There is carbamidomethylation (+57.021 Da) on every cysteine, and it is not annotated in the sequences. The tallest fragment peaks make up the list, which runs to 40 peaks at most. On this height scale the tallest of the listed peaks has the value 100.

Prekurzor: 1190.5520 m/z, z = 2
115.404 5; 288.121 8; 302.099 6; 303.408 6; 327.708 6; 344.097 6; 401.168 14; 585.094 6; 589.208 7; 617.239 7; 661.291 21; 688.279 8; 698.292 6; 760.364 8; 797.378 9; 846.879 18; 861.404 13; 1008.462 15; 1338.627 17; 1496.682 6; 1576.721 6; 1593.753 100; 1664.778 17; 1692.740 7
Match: VVDDASEAPGTGSSVFTVNEEGGR
Assignment confidence: 90%
Other possibilities: none
Modified residues: none
Formula: C98H154N28O41
Matched intensity: 77%
Precursor neutral mass: 2379.089 Da
Fragment matches: 661.291 is y6, 760.364 is y7, 861.404 is y8, 1008.462 is y9, 1338.627 is y13, 1496.682 is y15, 1593.753 is y16, 797.378 is y16++, 1664.778 is y17, 1576.721 is y16-NH3, 698.292 is b7-H2O, 288.121 is internal-ASE, 302.099 is internal-DDA, 401.168 is internal-VDDA

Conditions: The proteins underwent trypsin digestion. Mass spectrometer: Q Exactive. Fragmentation method: HCD.